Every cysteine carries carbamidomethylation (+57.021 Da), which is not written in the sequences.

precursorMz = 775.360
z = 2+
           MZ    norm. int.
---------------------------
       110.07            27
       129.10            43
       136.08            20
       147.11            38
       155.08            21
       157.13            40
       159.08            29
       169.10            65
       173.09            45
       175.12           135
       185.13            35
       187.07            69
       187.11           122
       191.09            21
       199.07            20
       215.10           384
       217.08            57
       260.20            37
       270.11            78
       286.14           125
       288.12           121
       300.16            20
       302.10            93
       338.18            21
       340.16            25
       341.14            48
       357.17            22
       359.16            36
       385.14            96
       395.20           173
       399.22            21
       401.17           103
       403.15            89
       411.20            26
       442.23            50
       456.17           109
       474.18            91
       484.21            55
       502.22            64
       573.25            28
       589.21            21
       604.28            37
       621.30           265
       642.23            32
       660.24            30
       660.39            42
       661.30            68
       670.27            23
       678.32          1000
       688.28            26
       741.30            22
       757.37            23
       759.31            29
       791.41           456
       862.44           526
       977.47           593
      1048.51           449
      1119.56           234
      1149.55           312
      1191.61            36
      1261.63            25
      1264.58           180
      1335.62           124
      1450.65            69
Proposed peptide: VDADTADALGPEGYR (99%)
PTMs: none | Formula: C65H100N18O26 | Explained intensity: 85% | Bonds covered: 13 of 14 | Protein match: beta-N-acetylhexosaminidase (exo I2, A0ABY3Z5X8) | Location: 81-95 | Organism: Streptomyces rimosus | Precursor neutral mass: 1548.705 Da
Matched peaks: 175.12 [y1+] | 338.18 [y2+] | 395.20 [y3+] | 621.30 [y5+] | 678.32 [y6+] | 791.41 [y7+] | 862.44 [y8+] | 977.47 [y9+] | 1048.51 [y10+] | 1149.55 [y11+] | 1264.58 [y12+] | 1335.62 [y13+] | 1450.65 [y14+] | 215.10 [b2+] | 286.14 [b3+] | 401.17 [b4+] | 502.22 [b5+] | 573.25 [b6+] | 688.28 [b7+] | 759.31 [b8+] | 604.28 [y5-NH3+] | 661.30 [y6-NH3+] | 484.21 [b5-H2O+] | 670.27 [b7-H2O+] | 741.30 [b8-H2O+] | 187.11 [a2+] | 155.08 [int. GP] | 157.13 [int. AL-CO] | 159.08 [int. DA-CO] | 173.09 [int. TA] | 185.13 [int. AL] | 187.07 [int. DA] | 199.07 [int. DT-H2O] | 217.08 [int. DT] | 270.11 [int. ADT-H2O] | 288.12 [int. ADT] | 300.16 [int. DAL] | 302.10 [int. DAD] | 341.14 [int. GPEG] | 357.17 [int. DALG] | 359.16 [int. ADTA] | 403.15 [int. DADT] | 136.08 [immonium Y]

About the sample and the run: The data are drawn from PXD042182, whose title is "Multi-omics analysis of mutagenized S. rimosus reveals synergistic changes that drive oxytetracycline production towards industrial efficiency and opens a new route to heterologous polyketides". Sample: Streptomyces rimosus subsp. rimosus. Recorded for this sample: material: cells. Protease used: trypsin. Spectra from Q Exactive HF. Fragment m/z values are singly charged equivalents where a charge could be assigned, and as recorded otherwise.